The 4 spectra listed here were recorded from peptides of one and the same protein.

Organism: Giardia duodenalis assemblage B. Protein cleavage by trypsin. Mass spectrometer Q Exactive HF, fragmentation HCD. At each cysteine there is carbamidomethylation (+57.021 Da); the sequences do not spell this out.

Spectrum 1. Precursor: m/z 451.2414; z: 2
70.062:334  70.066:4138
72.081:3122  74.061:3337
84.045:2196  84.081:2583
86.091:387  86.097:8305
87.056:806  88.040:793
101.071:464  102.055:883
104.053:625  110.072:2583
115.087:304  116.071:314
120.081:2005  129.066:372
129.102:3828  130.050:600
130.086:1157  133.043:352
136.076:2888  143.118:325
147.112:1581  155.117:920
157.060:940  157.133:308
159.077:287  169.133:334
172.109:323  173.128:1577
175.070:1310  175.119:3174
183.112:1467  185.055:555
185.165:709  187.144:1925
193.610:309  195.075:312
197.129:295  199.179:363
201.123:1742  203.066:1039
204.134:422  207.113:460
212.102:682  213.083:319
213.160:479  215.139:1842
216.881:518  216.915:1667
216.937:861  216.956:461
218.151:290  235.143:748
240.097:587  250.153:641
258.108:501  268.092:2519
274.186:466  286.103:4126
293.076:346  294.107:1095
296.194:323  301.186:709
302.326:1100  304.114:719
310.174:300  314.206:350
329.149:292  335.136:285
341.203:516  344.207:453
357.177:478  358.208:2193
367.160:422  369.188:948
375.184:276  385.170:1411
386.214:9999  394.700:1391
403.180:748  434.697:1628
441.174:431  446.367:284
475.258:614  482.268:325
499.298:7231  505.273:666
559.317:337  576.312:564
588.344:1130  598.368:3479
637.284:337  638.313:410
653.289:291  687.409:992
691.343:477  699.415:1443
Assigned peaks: y1+ +R 175.119; y3+ +PN 386.214; y4+ +I 499.298; y4++ 250.153; y5+ +V 598.368; y6+ +T 699.415; b2+ +DS 203.066; b3+ +T 304.114; b4+ +V 403.180; y3-NH3+ 369.188; y4-NH3+ 482.268; y6-H2O++ 341.203; b2-H2O+ 185.055; b3-H2O+ 286.103; b4-H2O+ 385.170; a1+ 88.040; a2+ 175.070; a4+ 375.184; int(TV-CO) 173.128; int(TV-H2O) 183.112; int(VI-CO) 185.165; int(TV) 201.123; int(PN) 212.102; int(VI) 213.160; int(TVI-H2O) 296.194; int(TVI) 314.206; immonium P 70.066; immonium V 72.081; immonium T 74.061; immonium L/I 86.097; immonium N 87.056
Suggested sequence: DSTVIPNR, 99%

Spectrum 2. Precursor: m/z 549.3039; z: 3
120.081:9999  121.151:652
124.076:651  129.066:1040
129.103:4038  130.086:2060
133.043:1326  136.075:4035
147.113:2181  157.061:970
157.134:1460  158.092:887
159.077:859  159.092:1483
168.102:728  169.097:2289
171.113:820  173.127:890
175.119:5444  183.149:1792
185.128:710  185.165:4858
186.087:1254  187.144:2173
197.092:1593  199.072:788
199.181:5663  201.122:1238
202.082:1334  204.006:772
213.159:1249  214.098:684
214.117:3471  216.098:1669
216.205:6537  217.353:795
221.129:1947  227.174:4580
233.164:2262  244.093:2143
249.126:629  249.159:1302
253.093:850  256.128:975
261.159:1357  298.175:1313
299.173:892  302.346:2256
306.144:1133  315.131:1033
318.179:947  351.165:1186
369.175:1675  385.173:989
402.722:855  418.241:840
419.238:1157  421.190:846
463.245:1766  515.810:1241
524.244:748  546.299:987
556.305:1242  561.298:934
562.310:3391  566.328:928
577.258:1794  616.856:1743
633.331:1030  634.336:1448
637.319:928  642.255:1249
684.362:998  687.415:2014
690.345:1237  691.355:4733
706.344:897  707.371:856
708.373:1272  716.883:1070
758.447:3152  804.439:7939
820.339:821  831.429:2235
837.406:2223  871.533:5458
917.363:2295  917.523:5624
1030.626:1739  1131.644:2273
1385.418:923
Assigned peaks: y1+ +R 175.119; y3+ +CK 463.245; y4+ +V 562.310; y5+ +E 691.355; y6+ +L 804.439; y6++ 402.722; y7+ +L 917.523; y8+ +I 1030.626; y8++ 515.810; y9+ +T 1131.644; y9++ 566.328; y10++ +T 616.856; y12++ +EA 716.883; b2+ +VN 214.117; y1-NH3+ 158.092; y12-NH3++ 708.373; b2-NH3+ 197.092; int(NEA) 315.131; immonium C(cam) 133.043
Suggested sequence: VNEATTILLEVCKR, 99%
Likely co-fragmented peptide: SLHDALCVLSQTAAR [z=3] - b2+ 201.122; y4+ 418.241; b5+ 524.244; y5+ 546.299; y6+ 633.331

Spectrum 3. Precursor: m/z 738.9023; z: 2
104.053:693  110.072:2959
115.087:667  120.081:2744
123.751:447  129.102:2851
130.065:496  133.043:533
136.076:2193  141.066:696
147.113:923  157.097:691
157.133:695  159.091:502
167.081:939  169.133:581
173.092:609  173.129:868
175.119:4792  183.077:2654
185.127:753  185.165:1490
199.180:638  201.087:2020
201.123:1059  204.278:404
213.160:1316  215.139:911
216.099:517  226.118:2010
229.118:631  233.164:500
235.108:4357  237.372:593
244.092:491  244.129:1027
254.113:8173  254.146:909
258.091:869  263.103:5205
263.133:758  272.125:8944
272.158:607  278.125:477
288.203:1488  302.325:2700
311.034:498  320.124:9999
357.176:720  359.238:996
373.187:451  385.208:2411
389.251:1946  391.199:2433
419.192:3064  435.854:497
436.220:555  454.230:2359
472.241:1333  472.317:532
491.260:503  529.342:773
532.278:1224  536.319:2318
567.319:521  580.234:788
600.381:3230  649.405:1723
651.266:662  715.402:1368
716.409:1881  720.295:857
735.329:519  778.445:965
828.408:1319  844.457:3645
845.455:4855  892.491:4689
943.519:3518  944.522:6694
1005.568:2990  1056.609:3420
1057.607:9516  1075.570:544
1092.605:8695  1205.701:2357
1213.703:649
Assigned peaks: y1+ +R 175.119; y2+ +L 288.203; y3+ +T 389.251; y4+ +F 536.319; y5+ +L 649.405; y6+ +E 778.445; y7+ +N 892.491; y8+ +I 1005.568; y9+ +S 1092.605; y10+ +L 1205.701; b2+ +[+42.0106]-AS 201.087; b3+ +A 272.125; b4+ +L 385.208; b5+ +S 472.241; b8+ +INE 828.408; y9-NH3+ 1075.570; b2-H2O+ 183.077; b3-H2O+ 254.113; b5-H2O+ 454.230; b6-H2O+ 567.319; a2+ 173.092; a3+ 244.129; int(SAL) 272.158; int(INE) 357.176; immonium F 120.081
Suggested sequence: [+42.0106]-ASALSINELFTLR, 90%
Likely co-fragmented peptide: DFGVLVEDAGIALR [z=2] - b2+ 263.103; b3+ 320.124; y3+ 359.238; b4+ 419.192; b5+ 532.278; y6+ 600.381; y8+ 844.457; y9+ 943.519; y10+ 1056.609

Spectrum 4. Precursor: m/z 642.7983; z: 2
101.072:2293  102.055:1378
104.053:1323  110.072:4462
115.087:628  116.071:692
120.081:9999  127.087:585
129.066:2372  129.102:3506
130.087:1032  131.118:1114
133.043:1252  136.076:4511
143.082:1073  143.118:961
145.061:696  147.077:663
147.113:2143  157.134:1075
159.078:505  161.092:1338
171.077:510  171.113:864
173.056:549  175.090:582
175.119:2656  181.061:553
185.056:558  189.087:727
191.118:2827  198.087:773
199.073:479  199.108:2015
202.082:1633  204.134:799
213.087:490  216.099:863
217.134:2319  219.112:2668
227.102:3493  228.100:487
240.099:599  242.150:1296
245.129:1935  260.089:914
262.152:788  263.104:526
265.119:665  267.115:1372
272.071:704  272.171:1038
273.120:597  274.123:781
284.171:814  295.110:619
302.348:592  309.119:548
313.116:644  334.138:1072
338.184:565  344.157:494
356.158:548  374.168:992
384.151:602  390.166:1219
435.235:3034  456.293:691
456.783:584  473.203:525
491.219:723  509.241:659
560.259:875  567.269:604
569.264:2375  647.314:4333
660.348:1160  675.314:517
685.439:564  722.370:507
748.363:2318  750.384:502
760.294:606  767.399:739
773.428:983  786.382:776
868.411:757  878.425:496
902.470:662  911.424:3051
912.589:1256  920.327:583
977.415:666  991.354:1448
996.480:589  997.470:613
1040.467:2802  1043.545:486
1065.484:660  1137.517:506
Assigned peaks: y1+ +R 175.119; y2+ +P 272.171; y3+ +Y 435.235; y5+ +PD 647.314; y6+ +T 748.363; y7+ +Y 911.424; y8+ +E 1040.467; y9+ +P 1137.517; y9++ 569.264; b2+ +FP 245.129; b3+ +E 374.168; y9-H2O++ 560.259; b3-H2O+ 356.158; a2+ 217.134; int(PEY) 390.166; int(PDYP) 473.203; immonium E 102.055; immonium F 120.081; immonium Y 136.076
Suggested sequence: FPEYTPDYPR, 99%

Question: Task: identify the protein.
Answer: Clathrin heavy chain (QR46_0544, A0A132NZG0).